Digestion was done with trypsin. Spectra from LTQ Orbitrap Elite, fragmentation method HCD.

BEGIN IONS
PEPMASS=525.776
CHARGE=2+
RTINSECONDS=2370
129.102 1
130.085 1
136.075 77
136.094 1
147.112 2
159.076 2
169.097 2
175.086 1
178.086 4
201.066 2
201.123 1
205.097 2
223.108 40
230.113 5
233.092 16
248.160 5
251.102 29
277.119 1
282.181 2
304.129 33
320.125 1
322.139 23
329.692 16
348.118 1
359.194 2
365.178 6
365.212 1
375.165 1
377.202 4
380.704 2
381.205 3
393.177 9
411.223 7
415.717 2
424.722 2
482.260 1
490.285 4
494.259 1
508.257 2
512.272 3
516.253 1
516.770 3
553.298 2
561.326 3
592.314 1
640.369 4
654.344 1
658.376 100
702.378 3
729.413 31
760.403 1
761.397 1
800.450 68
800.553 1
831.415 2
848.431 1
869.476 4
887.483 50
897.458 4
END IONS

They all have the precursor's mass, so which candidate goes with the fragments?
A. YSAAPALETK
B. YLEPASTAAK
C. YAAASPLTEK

A, YSAAPALETK. Matched b and y ions per candidate: 14 for A, 2 for B and 4 for C.

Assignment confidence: 99%
Peak assignments: 147.11 is y1+ | 248.16 is y2+ | 377.20 is y3+ | 490.29 is y4+ | 561.33 is y5+ | 658.38 is y6+ | 329.69 is y6++ | 729.41 is y7+ | 365.21 is y7++ | 800.45 is y8+ | 887.48 is y9+ | 251.10 is b2+ | 322.14 is b3+ | 393.18 is b4+ | 129.10 is y1-H2O+ | 130.09 is y1-NH3+ | 359.19 is y3-H2O+ | 640.37 is y6-H2O+ | 869.48 is y9-H2O+ | 233.09 is b2-H2O+ | 304.13 is b3-H2O+ | 375.17 is b4-H2O+ | 223.11 is a2+ | 516.77 is precursor-H2O++ | 159.08 is int(SA) | 169.10 is int(AP) | 230.11 is int(SAA) | 282.18 is int(PAL) | 411.22 is int(PALE) | 512.27 is int(PALET) | 136.08 is imm Y